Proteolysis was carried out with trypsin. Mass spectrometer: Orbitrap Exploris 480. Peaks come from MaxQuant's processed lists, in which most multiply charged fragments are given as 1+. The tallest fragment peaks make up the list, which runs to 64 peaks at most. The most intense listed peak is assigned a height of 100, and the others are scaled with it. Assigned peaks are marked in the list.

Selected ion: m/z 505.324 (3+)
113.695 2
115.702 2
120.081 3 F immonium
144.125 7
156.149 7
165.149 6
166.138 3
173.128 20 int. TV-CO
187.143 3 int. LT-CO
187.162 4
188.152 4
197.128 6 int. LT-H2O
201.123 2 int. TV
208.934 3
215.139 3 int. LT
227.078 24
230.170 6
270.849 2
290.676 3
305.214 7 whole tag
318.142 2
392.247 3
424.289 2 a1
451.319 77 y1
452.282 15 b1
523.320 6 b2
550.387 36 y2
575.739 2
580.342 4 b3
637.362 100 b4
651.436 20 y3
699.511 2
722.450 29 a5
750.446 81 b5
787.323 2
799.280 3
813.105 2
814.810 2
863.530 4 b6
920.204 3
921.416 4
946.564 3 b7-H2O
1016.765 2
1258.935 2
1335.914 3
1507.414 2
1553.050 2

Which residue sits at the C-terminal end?
Lysine (K).

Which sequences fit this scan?
(+304.21)-FAGGLLTVK(+304.21)
Certainty: confident
Alternatives: nothing close